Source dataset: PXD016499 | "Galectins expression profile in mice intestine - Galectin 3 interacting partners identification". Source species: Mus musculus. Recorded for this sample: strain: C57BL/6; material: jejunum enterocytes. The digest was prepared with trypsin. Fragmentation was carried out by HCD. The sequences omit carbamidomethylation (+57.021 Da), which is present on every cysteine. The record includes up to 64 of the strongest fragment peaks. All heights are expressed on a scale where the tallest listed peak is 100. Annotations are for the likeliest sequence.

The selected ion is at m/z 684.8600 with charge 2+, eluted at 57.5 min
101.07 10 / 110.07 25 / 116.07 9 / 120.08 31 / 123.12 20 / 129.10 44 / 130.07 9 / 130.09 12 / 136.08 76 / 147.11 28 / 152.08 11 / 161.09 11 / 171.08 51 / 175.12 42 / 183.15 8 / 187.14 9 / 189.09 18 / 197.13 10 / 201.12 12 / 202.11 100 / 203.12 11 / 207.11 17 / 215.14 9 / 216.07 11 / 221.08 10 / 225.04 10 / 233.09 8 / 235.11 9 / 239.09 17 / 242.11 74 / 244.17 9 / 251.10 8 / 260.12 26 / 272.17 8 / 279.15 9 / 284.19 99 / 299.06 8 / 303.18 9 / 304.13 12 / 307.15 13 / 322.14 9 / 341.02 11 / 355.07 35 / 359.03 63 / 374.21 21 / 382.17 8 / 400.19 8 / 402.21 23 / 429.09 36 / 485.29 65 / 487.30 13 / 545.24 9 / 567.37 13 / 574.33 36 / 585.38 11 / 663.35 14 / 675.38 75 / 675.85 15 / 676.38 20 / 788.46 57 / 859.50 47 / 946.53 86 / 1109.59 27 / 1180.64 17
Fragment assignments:
* 175.12 = y1
* 303.18 = y2
* 374.21 = y3
* 487.30 = y4
* 574.33 = y5
* 675.38 = y6
* 788.46 = y7
* 859.50 = y8
* 946.53 = y9
* 1109.59 = y10
* 1180.64 = y11
* 189.09 = b2
* 260.12 = b3
* 171.08 = b2-18
* 242.11 = b3-18
* 161.09 = a2
* 675.85 = parent-18^2+
* 187.14 = internal LT-28
* 197.13 = internal LT-18
* 201.12 = internal SI
* 207.11 = internal AY-28
* 215.14 = internal LT
* 235.11 = internal AY
* 251.10 = internal YS
* 304.13 = internal AYS-18
* 322.14 = internal AYS
* 101.07 = immonium Q
* 136.08 = immonium Y
Peptide candidates:
* STAYSALTSIAQR: near certain, 99%
Molecular formula: C58H97N17O21; Theoretical neutral mass: 1367.7045 Da; Explained intensity: 49%; Bond coverage: 11 of 12; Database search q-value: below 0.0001; Protein: Cytosolic Fe-S cluster assembly factor NUBP2 (Nubp2, Q9R061); Species: Mus musculus; Neutral mass: 1367.705 Da